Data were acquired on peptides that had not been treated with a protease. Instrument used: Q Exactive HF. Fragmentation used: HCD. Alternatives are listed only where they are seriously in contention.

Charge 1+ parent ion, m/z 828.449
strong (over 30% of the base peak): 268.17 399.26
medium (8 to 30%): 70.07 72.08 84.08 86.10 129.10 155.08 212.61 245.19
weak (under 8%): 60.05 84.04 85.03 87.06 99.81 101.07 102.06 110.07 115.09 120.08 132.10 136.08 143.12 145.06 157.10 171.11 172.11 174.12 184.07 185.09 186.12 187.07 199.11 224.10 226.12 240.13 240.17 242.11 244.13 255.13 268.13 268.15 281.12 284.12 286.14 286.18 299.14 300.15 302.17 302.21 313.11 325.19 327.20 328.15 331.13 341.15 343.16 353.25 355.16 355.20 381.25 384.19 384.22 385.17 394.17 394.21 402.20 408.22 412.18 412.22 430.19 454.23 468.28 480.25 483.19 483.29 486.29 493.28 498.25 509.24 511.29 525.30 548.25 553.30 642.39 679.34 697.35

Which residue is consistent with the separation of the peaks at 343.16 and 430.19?
The interval measures 87.03 and matches serine (S), residue mass 87.03.

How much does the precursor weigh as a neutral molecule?
The expression (m/z − 1.00728) × 1 evaluates to 827.442 Da.

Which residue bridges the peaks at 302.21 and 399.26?
The gap is 97.05, which matches proline (P), residue mass 97.05.

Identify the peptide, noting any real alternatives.
- GEVGSPGLL (99%)

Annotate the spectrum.
S immonium 60.05
P immonium 70.07
V immonium 72.08
E-H2O immonium 84.04
L/I immonium 86.10
E immonium 102.06
int VG-CO 129.10
y1 132.10
int GL-CO 143.12
int GS 145.06
int PG 155.08
int VG 157.10
int GL 171.11
int SP 185.09
b2 187.07
int GSP-H2O 224.10
int VGS-H2O 226.12
int GSP 242.11
int VGS 244.13
y2 245.19
int PGL 268.17
b3 286.14
int GSPG 299.14
y3 302.21
b4 343.16
int SPGL 355.20
y4-H2O 381.25
y4 399.26
a5 402.20
b5-H2O 412.18
b5 430.19
y5-H2O 468.28
y5 486.29
b6-H2O 509.24
y6-H2O 525.30
y7 642.39
b8-H2O 679.34
b8 697.35

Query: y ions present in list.
y1, y2, y3, y4, y5 and y7.

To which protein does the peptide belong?
Importin-4 (IPO4, Q8TEX9), residues 169 to 177.